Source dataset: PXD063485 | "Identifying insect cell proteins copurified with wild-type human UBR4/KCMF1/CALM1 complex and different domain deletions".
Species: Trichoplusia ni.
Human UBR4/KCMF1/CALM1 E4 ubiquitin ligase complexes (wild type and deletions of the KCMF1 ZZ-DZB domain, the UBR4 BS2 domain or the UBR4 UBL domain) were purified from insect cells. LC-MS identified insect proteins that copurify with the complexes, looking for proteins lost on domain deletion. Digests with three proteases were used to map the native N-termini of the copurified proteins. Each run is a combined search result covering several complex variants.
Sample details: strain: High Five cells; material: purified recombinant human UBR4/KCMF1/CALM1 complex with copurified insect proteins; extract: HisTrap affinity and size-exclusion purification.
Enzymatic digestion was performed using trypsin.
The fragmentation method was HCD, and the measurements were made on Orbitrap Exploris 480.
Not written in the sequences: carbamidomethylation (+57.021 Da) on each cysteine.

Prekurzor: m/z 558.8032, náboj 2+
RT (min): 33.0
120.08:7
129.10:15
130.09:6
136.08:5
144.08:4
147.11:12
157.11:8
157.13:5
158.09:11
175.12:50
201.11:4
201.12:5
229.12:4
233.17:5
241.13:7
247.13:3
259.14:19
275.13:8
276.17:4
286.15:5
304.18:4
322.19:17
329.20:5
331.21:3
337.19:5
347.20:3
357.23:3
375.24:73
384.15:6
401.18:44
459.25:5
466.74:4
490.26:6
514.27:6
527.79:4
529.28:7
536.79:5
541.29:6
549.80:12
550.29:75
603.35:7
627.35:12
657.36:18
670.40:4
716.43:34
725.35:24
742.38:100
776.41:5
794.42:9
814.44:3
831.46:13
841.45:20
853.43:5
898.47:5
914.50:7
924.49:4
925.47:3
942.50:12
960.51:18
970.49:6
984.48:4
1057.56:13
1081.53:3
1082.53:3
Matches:
#1 REDLLDVTR, 99%
Backbone bonds with an ion: 8 of 8 | From protein: T-complex protein 1 subunit zeta (LOC113496326, A0A7E5VT10) | Observed mass: 1115.592 Da
Fragment annotation: [(742.38, "b6"), (550.29, "parent-NH3++"), (375.24, "y3"), (175.12, "y1"), (401.18, "b3"), (716.43, "y6"), (725.35, "b6-NH3"), (841.45, "b7"), (259.14, "y2-NH3"), (960.51, "y8"), (831.46, "y7"), (942.50, "b8"), (627.35, "b5"), (549.80, "parent-H2O++"), (158.09, "y1-NH3"), (157.11, "y1-H2O"), (603.35, "y5"), (914.50, "a8"), (384.15, "b3-NH3"), (514.27, "b4"), (490.26, "y4"), (286.15, "b2"), (201.12, "internal VT"), (924.49, "b8-H2O"), (229.12, "internal DL"), (276.17, "y2"), (925.47, "b8-NH3"), (814.44, "y7-NH3"), (357.23, "y3-H2O")]